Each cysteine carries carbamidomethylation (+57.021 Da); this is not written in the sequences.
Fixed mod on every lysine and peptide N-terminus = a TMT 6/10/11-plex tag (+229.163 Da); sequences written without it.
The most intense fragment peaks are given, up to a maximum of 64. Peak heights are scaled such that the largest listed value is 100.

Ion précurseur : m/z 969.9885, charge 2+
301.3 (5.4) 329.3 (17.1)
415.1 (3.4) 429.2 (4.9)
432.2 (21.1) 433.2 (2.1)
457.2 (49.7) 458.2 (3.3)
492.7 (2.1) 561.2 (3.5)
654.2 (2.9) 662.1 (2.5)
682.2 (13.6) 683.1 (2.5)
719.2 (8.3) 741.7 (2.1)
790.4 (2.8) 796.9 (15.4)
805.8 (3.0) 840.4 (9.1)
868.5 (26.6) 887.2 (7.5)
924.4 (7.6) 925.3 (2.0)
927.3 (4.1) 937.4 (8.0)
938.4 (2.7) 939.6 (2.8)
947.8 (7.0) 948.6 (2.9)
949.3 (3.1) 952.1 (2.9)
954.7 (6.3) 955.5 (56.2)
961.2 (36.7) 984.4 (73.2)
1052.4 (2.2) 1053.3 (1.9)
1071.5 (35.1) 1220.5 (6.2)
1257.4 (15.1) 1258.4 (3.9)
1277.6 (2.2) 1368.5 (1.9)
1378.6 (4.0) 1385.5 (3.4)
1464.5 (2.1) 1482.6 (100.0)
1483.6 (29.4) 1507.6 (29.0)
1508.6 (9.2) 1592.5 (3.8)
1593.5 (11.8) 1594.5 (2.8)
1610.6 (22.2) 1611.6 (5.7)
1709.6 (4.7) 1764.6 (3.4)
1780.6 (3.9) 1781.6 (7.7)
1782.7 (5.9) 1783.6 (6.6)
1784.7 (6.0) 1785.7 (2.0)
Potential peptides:
1. VQPQWSPPAGTEPCR (99%)
Modifications: only the fixed ones
Chemical formula: C82[13C]4H132N23[15N]O25S
Explained intensity: 89%
Bond coverage: 13 of 14
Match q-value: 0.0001
Source protein: Cysteine--tRNA ligase, cytoplasmic (Cars1, Q9ER72)
Order not fixed by the main ion series: P13-C14
Fragment matches:
301.3 (5.4)[a(1)] 329.3 (17.1)[b(1)]
415.1 (3.4)[y(3)-NH3] 429.2 (4.9)[a(2)]
432.2 (21.1)[y(3)] 433.2 (2.1)[y(3) iso1]
457.2 (49.7)[b(2)] 458.2 (3.3)[b(2) iso1]
492.7 (2.1)[y(9)++] 561.2 (3.5)[y(4)]
654.2 (2.9)[a(4)] 662.1 (2.5)[y(5)]
682.2 (13.6)[b(4)] 683.1 (2.5)[b(4) iso1]
719.2 (8.3)[y(6)] 741.7 (2.1)[unassigned]
790.4 (2.8)[y(7)] 796.9 (15.4)[y(14)-H2O++]
805.8 (3.0)[y(14)++] 840.4 (9.1)[a(5)]
868.5 (26.6)[b(5)] 887.2 (7.5)[y(8)]
924.4 (7.6)[unassigned] 925.3 (2.0)[unassigned]
927.3 (4.1)[unassigned] 937.4 (8.0)[b(6)-H2O]
938.4 (2.7)[unassigned] 939.6 (2.8)[unassigned]
947.8 (7.0)[unassigned] 948.6 (2.9)[unassigned]
949.3 (3.1)[unassigned] 952.1 (2.9)[unassigned]
954.7 (6.3)[unassigned] 955.5 (56.2)[b(6)]
961.2 (36.7)[p-H2O++] 984.4 (73.2)[y(9)]
1052.4 (2.2)[b(7)] 1053.3 (1.9)[unassigned]
1071.5 (35.1)[y(10)] 1220.5 (6.2)[b(9)]
1257.4 (15.1)[y(11)] 1258.4 (3.9)[y(11) iso1]
1277.6 (2.2)[b(10)] 1368.5 (1.9)[y(12)-NH3]
1378.6 (4.0)[b(11)] 1385.5 (3.4)[y(12)]
1464.5 (2.1)[y(13)-H2O] 1482.6 (100.0)[y(13)]
1483.6 (29.4)[y(13) iso1] 1507.6 (29.0)[b(12)]
1508.6 (9.2)[b(12) iso1] 1592.5 (3.8)[unassigned]
1593.5 (11.8)[y(14)-NH3] 1594.5 (2.8)[y(14)-NH3 iso1]
1610.6 (22.2)[y(14)] 1611.6 (5.7)[y(14) iso1]
1709.6 (4.7)[unassigned] 1764.6 (3.4)[b(14)]
1780.6 (3.9)[unassigned] 1781.6 (7.7)[unassigned]
1782.7 (5.9)[unassigned] 1783.6 (6.6)[unassigned]
1784.7 (6.0)[unassigned] 1785.7 (2.0)[unassigned]

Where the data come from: Sample from Mus musculus. The digest was prepared with trypsin. MS/MS fragmentation: CID. Low-resolution MS/MS; allow 0.5 m/z on fragment masses.